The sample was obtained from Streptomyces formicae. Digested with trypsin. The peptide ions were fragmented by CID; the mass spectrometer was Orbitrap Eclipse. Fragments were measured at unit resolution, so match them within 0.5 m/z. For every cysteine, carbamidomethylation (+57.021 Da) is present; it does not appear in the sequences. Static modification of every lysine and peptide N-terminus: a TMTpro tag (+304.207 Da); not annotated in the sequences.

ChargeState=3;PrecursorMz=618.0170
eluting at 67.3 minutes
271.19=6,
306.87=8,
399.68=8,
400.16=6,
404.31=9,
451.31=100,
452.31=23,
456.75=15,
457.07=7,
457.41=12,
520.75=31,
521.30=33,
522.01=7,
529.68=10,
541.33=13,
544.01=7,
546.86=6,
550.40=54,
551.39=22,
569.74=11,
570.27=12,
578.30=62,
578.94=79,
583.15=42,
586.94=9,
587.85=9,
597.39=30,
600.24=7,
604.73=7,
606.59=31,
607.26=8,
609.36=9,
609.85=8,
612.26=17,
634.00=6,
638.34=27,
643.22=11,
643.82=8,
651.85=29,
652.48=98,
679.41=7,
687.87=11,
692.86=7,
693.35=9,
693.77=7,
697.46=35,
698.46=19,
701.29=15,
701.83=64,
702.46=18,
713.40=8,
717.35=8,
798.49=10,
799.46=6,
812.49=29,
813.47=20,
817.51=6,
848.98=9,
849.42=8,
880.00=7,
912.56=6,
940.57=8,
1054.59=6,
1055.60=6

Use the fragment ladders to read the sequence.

Since the precursor at m/z 618.0170 has charge 3+, its neutral mass is 1851.029 Da.

With water plus a proton (19.018) as the starting point, the y ladder from the C-terminus reads:
y1 451.31: +432.29 = K(+304.21)
y2 550.40: +99.09 = V
y3 697.46: +147.06 = F
y4 812.49: +115.03 = D
y5 940.57: +128.08 = Q
y6 1054.59: +114.02 = N
Delta (MH+ - last y): 797.45 = unidentified residues

Reading the b ions from the N-terminus, with a proton (1.007) as the start:
b1 404.31: +403.30 = V with the terminal +304.21
b2 541.33: +137.02 = H
b4 798.49: +257.16 = a mass that would fit A + W, or C(+57.02) + P, or E + Q, or R + T
b5 912.56: +114.07 = N

That gives VH<gap 257.16>NQDFVK; these steps do not settle the rest.

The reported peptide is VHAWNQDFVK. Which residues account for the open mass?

AW accounts for the 257.16 gap (calc. 257.116).
The peptide's calculated mass is 1851.029 Da.

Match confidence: 0.99
Assignments:
b2++: 271.19
b3++: 306.87
b4++: 399.68
b1: 404.31
y1: 451.31
y1 isotope: 452.31
b5++: 456.75
b6++: 520.75
b2: 541.33
y2: 550.40
y2 isotope: 551.39
b7++: 578.30
b8++: 651.85
y3-H2O: 679.41
y3: 697.46
y3 isotope: 698.46
b9++: 701.83
b4: 798.49
b4 isotope: 799.46
y4: 812.49
b5: 912.56
y5: 940.57
y6: 1054.59